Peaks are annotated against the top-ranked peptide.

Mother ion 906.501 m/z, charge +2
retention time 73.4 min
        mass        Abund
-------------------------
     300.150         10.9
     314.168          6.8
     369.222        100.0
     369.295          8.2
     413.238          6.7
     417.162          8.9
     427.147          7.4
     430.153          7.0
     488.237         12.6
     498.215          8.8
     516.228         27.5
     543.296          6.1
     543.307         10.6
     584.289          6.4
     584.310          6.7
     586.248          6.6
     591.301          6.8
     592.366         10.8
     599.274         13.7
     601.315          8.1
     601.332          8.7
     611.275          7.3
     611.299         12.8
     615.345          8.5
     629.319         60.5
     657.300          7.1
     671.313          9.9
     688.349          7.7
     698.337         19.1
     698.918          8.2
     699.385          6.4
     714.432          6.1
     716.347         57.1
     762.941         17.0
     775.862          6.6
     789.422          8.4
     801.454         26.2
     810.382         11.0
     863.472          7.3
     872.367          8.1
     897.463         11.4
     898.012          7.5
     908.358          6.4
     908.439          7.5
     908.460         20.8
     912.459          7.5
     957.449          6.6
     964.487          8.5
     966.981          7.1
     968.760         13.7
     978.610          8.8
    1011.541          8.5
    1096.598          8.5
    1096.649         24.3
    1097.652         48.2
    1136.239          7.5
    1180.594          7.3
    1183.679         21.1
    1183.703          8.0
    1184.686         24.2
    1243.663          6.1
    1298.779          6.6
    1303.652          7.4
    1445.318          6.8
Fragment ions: 369.222: y3, 714.432: y6, 801.454: y7, 1096.649: y10, 1183.679: y11, 762.941: y14^2+, 417.162: b4, 516.228: b5, 629.319: b6, 716.347: b7, 912.459: b9, 1011.541: b10, 498.215: b5-H2O, 611.299: b6-H2O, 698.337: b7-H2O, 488.237: a5, 601.315: a6, 688.349: a7, 413.238: int(AEVL), 1184.686: y11 isotope
Top hit: SEAEVLSPVVSVFVPPR
Confidence: high, 99%
Alternatives: -
PTMs: none | Share of listed intensity explained: 53% | Cleavages seen: 9 of 16 | Taxon: Bos taurus | Precursor neutral mass: 1810.987 Da | Cleavage: one end was not made by the enzyme | Order not fixed by the main ion series: S1-A3, P8-V9, V12-V14, P15-R17

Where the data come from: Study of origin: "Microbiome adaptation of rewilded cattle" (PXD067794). Organism of origin: Bos taurus. Sample conditions: material: feces; setting: rewilded free-ranging herd, forest and coastal foraging; extract: microbial cell protein, in-gel tryptic digest. Protease: trypsin. The instrument was timsTOF Pro.